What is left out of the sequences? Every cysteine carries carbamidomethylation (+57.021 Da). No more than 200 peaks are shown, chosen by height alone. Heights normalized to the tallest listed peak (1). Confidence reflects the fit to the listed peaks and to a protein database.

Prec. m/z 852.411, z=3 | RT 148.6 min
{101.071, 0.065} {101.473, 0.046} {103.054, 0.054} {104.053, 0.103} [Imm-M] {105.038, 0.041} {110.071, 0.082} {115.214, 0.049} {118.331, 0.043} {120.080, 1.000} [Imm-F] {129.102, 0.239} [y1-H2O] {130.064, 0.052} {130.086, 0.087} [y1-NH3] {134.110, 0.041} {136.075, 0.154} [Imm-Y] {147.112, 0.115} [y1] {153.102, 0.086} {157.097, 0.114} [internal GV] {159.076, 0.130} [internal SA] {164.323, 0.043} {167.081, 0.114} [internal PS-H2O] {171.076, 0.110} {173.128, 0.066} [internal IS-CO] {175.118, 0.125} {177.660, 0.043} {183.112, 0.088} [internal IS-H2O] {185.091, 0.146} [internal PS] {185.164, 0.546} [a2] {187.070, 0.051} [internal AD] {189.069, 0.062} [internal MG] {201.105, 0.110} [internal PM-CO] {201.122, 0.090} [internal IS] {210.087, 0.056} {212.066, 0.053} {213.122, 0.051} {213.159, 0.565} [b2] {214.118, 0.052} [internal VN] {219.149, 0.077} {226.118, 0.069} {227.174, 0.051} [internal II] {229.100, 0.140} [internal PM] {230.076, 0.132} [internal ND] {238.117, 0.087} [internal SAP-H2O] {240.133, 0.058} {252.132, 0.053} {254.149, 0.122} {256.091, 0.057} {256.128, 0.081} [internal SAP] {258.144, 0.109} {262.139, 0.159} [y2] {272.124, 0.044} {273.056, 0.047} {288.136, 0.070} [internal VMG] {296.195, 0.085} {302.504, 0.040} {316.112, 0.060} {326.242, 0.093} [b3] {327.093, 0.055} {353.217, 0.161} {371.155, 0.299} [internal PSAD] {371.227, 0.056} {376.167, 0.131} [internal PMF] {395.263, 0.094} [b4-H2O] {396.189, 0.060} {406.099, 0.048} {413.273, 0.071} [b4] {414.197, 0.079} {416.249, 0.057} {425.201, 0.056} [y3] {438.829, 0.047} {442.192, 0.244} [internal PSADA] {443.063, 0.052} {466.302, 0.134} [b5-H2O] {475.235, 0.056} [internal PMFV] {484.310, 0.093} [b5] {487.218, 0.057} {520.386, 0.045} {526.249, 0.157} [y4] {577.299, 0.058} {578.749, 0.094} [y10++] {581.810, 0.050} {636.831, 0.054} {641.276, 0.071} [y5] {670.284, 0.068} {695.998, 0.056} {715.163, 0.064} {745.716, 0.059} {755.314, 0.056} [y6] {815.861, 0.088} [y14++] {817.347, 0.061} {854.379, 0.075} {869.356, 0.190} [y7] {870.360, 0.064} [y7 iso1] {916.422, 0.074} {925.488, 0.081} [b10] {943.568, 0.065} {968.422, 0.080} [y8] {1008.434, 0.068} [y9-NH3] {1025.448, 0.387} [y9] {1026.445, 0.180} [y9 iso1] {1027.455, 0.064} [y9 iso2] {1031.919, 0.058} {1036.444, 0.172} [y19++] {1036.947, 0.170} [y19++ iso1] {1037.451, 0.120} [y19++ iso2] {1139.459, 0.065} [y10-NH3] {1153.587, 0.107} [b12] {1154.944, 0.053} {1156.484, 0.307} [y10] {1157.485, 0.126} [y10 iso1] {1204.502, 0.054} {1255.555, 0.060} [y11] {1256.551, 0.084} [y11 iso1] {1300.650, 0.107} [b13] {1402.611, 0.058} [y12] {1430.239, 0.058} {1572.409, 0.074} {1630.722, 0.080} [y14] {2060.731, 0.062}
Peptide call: VIISAPSADAPMFVMGVNNDTYDK
Estimated confidence: 0.99
Modifications: none | Formula: C112H175N27O37S2 | Monoisotopic mass: 2554.2084 Da | Share of listed intensity explained: 71% | Cleavages seen: 17 of 23

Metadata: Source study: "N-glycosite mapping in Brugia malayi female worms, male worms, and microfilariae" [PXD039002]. Biological source: Brugia malayi. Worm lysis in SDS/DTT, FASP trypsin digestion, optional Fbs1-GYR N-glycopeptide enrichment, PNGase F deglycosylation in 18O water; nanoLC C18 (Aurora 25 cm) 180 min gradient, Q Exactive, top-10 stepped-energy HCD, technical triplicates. Conditions of this sample: material: whole worms; time: adult male; treatment: PNGase F deglycosylation in 18O water; extract: total tryptic peptides (no enrichment). The digesting enzyme was trypsin. Instrument: Q Exactive.